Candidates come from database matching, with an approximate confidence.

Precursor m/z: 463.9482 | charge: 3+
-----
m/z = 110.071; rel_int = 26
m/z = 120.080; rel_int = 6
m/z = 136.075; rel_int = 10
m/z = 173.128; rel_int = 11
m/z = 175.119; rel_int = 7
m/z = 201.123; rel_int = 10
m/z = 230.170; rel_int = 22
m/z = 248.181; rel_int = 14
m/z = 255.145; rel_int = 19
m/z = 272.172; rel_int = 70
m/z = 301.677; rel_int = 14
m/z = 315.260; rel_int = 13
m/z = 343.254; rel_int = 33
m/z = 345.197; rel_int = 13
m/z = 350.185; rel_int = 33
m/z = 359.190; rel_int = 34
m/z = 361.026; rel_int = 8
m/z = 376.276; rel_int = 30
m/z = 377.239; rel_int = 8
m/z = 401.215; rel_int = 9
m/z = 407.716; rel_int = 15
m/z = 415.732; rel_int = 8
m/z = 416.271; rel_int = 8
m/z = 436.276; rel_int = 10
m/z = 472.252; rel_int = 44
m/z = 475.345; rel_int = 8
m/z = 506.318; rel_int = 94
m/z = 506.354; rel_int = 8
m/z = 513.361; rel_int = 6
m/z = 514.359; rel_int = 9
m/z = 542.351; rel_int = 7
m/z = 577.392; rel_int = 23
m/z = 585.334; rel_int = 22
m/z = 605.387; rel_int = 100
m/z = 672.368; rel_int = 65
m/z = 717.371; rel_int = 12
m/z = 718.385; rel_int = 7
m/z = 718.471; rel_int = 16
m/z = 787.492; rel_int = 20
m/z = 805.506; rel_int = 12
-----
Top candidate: [+229.1629]-IYVISLAEPR
Estimated probability: 0.99
Alternative assignments: none
Modified residues: a TMT 6/10/11-plex tag on the N-terminus; Elemental formula: C62[13C]4H109N14[15N]O17; Monoisotopic mass: 1388.8230 Da; Precursor error: -0.2 ppm; Share of listed intensity explained: 68%; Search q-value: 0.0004; Protein: Aspartate--tRNA ligase, cytoplasmic (DARS1, A0ABI7YHC1); Taxon: Felis catus; Measured neutral mass: 1388.823 Da; Stretches of unproven order: none
Peaks accounted for:
mz,ion
136.075,immonium Y
173.128,internal IS-CO
175.119,y1
201.123,internal IS
230.170,whole tag
255.145,y2-NH3
272.172,y2
315.260,a1
343.254,b1
401.215,y3
472.252,y4
506.318,b2
577.392,a3
585.334,y5
605.387,b3
672.368,y6
718.471,b4
787.492,b5-H2O
805.506,b5

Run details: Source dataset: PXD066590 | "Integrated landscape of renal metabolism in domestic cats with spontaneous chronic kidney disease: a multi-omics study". The sample is from Felis catus. Experimental condition: material: kidney medulla. Digested with trypsin. The instrument used was Orbitrap Fusion Lumos.